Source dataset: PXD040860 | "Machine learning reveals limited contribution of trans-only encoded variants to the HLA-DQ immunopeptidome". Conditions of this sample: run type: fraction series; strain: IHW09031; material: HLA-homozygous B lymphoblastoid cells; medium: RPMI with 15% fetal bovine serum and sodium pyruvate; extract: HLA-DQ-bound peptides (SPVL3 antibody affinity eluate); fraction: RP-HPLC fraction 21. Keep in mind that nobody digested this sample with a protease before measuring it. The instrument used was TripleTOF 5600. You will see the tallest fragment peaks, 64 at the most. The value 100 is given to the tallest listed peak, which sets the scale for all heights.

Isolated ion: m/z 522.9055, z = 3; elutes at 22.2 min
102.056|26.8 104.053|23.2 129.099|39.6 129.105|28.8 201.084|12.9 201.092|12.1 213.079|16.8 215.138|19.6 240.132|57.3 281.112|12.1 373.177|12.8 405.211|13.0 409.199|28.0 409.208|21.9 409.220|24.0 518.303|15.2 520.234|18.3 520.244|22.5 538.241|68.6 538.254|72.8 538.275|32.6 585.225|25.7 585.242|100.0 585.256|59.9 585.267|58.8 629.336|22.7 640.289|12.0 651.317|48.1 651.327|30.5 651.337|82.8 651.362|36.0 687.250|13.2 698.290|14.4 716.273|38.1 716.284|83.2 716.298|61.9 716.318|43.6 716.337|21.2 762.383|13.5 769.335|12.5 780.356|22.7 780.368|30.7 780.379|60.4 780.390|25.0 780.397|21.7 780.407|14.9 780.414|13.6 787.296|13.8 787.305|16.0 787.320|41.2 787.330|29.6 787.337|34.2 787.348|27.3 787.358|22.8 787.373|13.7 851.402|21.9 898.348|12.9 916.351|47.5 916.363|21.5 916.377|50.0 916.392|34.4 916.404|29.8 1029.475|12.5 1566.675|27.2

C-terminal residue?
It is aspartate (D).

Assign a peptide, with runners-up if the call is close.
(+42.01)-SDKPDMAEIEKFD
Conf.: 0.99

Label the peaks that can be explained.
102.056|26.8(a1) 104.053|23.2(M immonium) 129.099|39.6(n/a) 129.105|28.8(n/a) 201.084|12.9(n/a) 201.092|12.1(n/a) 213.079|16.8(n/a) 215.138|19.6(n/a) 240.132|57.3(n/a) 281.112|12.1(y2) 373.177|12.8(b3) 405.211|13.0(int EKF) 409.199|28.0(n/a) 409.208|21.9(y3) 409.220|24.0(n/a) 518.303|15.2(int IEKF) 520.234|18.3(n/a) 520.244|22.5(y4-H2O) 538.241|68.6(n/a) 538.254|72.8(y4) 538.275|32.6(n/a) 585.225|25.7(n/a) 585.242|100.0(n/a) 585.256|59.9(b5) 585.267|58.8(n/a) 629.336|22.7(n/a) 640.289|12.0(n/a) 651.317|48.1(n/a) 651.327|30.5(n/a) 651.337|82.8(y5) 651.362|36.0(n/a) 687.250|13.2(n/a) 698.290|14.4(b6-H2O) 716.273|38.1(n/a) 716.284|83.2(n/a) 716.298|61.9(b6) 716.318|43.6(n/a) 716.337|21.2(n/a) 762.383|13.5(y6-H2O) 769.335|12.5(b7-H2O) 780.356|22.7(n/a) 780.368|30.7(n/a) 780.379|60.4(y6) 780.390|25.0(n/a) 780.397|21.7(n/a) 780.407|14.9(n/a) 780.414|13.6(n/a) 787.296|13.8(n/a) 787.305|16.0(n/a) 787.320|41.2(n/a) 787.330|29.6(b7) 787.337|34.2(n/a) 787.348|27.3(n/a) 787.358|22.8(n/a) 787.373|13.7(n/a) 851.402|21.9(y7) 898.348|12.9(b8-H2O) 916.351|47.5(n/a) 916.363|21.5(n/a) 916.377|50.0(b8) 916.392|34.4(n/a) 916.404|29.8(n/a) 1029.475|12.5(b9) 1566.675|27.2(n/a)

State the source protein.
Thymosin beta-4 (TMSB4X, P62328), residues 2 to 14.

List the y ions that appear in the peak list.
y2, y3, y4, y5, y6 and y7.

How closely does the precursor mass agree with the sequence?
The error is +1.7 ppm, given a calculated m/z of 522.9046.